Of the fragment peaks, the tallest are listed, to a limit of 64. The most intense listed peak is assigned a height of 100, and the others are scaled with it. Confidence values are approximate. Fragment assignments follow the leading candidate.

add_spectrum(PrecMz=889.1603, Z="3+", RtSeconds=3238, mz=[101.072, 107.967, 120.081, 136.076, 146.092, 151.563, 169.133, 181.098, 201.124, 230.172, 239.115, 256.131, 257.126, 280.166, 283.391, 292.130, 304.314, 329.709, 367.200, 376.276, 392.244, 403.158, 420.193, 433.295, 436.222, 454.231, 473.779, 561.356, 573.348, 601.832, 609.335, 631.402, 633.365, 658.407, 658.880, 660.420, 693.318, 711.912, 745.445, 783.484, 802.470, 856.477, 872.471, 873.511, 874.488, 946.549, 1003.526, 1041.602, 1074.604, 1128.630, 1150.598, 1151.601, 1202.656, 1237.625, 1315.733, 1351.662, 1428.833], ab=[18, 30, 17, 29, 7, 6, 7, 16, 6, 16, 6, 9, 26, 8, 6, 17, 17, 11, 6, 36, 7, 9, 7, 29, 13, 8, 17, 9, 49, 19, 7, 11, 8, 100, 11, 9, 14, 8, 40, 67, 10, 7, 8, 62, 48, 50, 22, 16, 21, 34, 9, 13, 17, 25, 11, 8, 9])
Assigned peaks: y1+ +K(tmt) at 376.276, y2+ +G at 433.295, y3+ +Q at 561.356, y4+ +P at 658.407, y4++ at 329.709, y5+ +S at 745.445, y6+ +E at 874.488, y7+ +E at 1003.526, y8+ +F at 1150.598, y9+ +S at 1237.625, b3+ +(tmt)-TLE at 573.348, b5+ +PL at 783.484, b6+ +Y at 946.549, b7+ +Q at 1074.604, b8+ +Q at 1202.656, b9+ +L at 1315.733, b10+ +L at 1428.833, y6-H2O+ at 856.477, int LS at 201.124, int QQ at 257.126, int YQ at 292.130, Q immonium at 101.072, F immonium at 120.081, Y immonium at 136.076, cleaved tag at 230.172, y8+ isotope at 1151.601
Likeliest peptide: (tmt)-TLEPLYQQLLSFEESPQGK(tmt), confident
Modifications: a TMT 6/10/11-plex tag on the N-terminus and a TMT 6/10/11-plex tag on K19; Formula: C116[13C]8H195N25[15N]2O37; Calculated mass: 2664.4416 Da; Error: +6.5 ppm; Explained intensity: 63%; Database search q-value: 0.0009

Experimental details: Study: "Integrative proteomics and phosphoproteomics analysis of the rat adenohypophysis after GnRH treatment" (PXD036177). The sample derives from Rattus norvegicus. Recorded for this sample: material: adenohypophysis; multiplexed conditions: negative control and GnRH (gonadorelin) treated. Proteolysis was carried out with trypsin. Spectra were acquired by HCD fragmentation; the instrument was Q Exactive HF.